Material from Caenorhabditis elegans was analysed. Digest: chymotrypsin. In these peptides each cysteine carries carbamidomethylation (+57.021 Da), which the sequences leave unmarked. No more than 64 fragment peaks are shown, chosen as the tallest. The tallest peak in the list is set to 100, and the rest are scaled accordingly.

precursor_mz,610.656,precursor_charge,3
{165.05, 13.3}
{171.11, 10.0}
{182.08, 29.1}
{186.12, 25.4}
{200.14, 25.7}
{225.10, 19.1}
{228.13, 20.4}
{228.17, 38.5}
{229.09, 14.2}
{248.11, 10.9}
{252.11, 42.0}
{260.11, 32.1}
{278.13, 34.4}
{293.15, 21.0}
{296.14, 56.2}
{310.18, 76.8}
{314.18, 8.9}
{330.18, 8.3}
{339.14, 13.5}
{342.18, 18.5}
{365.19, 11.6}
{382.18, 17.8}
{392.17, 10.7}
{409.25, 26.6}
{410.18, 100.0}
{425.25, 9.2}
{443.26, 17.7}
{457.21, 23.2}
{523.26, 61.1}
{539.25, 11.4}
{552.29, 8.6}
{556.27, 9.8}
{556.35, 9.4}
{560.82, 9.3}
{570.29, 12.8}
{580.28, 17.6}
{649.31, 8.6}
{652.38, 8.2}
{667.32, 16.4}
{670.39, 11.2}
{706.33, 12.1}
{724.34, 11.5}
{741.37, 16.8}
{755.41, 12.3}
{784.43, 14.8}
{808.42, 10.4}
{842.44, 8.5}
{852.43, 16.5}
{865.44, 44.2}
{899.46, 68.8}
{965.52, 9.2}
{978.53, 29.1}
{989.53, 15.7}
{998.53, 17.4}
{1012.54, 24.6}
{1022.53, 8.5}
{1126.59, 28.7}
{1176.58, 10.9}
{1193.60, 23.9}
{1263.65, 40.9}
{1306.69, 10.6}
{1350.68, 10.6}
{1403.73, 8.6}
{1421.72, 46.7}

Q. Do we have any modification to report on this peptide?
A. No.

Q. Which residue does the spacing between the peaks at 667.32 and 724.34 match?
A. The spacing of 57.02 matches glycine (G), whose residue mass is 57.02.

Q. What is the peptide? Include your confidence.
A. ASHNIGSGKLGGNLDVKY
ID confidence: high, 99%

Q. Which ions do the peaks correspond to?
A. internal-IG (171.11); y1 (182.08); internal-GK (186.12); internal-NI-CO (200.14); internal-SH (225.10); internal-NI (228.13); internal-VK (228.17); internal-GGN (229.09); internal-HN (252.11); b3-H2O (278.13); y2-NH3 (293.15); b3 (296.14); y2 (310.18); internal-GSGK (330.18); internal-SHN (339.14); internal-LGGN (342.18); internal-HNI (365.19); a4 (382.18); b4-H2O (392.17); y3 (409.25); b4 (410.18); b5 (523.26); b6 (580.28); b7-H2O (649.31); b7 (667.32); b8-H2O (706.33); b8 (724.34); y7 (808.42); b9 (852.43); y8 (865.44); b10 (965.52); y9 (978.53); b11 (1022.53); b13-NH3 (1176.58); b13 (1193.60); b14 (1306.69); b15 (1421.72)

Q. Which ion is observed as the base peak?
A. The m/z 410.18 peak is b4, meaning the first 4 residues (ASHN), charge 1+.